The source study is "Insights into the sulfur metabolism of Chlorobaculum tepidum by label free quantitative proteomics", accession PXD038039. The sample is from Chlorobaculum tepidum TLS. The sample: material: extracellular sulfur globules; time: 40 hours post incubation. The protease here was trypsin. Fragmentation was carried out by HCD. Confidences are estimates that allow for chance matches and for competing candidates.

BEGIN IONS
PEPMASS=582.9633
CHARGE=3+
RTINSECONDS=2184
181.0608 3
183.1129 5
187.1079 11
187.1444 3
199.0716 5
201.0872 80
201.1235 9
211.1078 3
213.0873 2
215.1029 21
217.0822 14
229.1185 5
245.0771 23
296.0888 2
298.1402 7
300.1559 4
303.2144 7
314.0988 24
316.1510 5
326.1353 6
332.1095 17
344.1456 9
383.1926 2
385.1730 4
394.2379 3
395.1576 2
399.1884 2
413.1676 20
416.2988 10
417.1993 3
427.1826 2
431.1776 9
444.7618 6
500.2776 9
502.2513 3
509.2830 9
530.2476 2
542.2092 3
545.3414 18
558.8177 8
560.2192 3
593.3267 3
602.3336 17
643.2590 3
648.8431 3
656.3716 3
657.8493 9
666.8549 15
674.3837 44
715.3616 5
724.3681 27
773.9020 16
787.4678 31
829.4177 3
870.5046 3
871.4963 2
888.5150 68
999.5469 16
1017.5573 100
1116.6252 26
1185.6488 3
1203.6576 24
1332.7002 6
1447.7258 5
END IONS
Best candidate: AEVDESVETIEELKR
Posterior probability: 99%
Elemental formula: C73H123N19O30
Theoretical neutral mass: 1745.8683 Da
Error: -0.1 ppm
Explained intensity: 92%
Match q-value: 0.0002
Protein match: Helicase HerA central domain-containing protein (CT1094, Q8KDF6)
Protein positions: 757-771
Protein's organism: Chlorobaculum tepidum
Observed mass: 1745.868 Da
Residues the ladder does not order: A1-E2, K14-R15
Labelled peaks:
303.2144: y2
416.2988: y3
545.3414: y4
674.3837: y5
787.4678: y6
394.2379: y6^2+
888.5150: y7
444.7618: y7^2+
1017.5573: y8
509.2830: y8^2+
1116.6252: y9
558.8177: y9^2+
1203.6576: y10
602.3336: y10^2+
1332.7002: y11
666.8549: y11^2+
1447.7258: y12
724.3681: y12^2+
773.9020: y13^2+
201.0872: b2
300.1559: b3
656.3716: y5-H2O
870.5046: y7-H2O
871.4963: y7-NH3
999.5469: y8-H2O
500.2776: y8-H2O^2+
1185.6488: y10-H2O
593.3267: y10-H2O^2+
657.8493: y11-H2O^2+
715.3616: y12-H2O^2+
829.4177: y14-H2O^2+
187.1079: SV internal
199.0716: ES-H2O internal
201.1235: EV-CO internal
211.1078: EV-H2O internal
215.1029: VD internal
217.0822: ES internal
229.1185: EV internal
245.0771: DE internal
298.1402: ESV-H2O internal
314.0988: DES-H2O internal
316.1510: ESV internal
326.1353: EVD-H2O internal
332.1095: DES internal
344.1456: EVD internal
417.1993: SVET internal
431.1776: VDES internal